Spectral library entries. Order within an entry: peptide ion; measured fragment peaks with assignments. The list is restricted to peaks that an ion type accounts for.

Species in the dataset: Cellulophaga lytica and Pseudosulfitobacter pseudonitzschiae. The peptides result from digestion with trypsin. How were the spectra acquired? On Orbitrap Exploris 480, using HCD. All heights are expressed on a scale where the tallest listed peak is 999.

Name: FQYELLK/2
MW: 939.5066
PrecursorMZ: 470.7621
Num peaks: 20
120.081 999 imm F
129.102 166 y1-H2O
130.086 59 y1-NH3
136.076 198 imm Y
147.113 129 y1
242.187 28 y2-H2O
259.108 78 b2-NH3
260.197 123 y2
276.134 139 b2
293.113 125 int(YE)
373.281 105 y3
388.222 48 y6-H2O^2+
406.197 158 int(YEL)
421.173 27 int(QYE)
502.324 69 y4
519.280 22 int(YELL)
665.387 514 y5
775.434 39 y6-H2O
776.420 261 y6-NH3
793.445 163 y6
Confidence: confident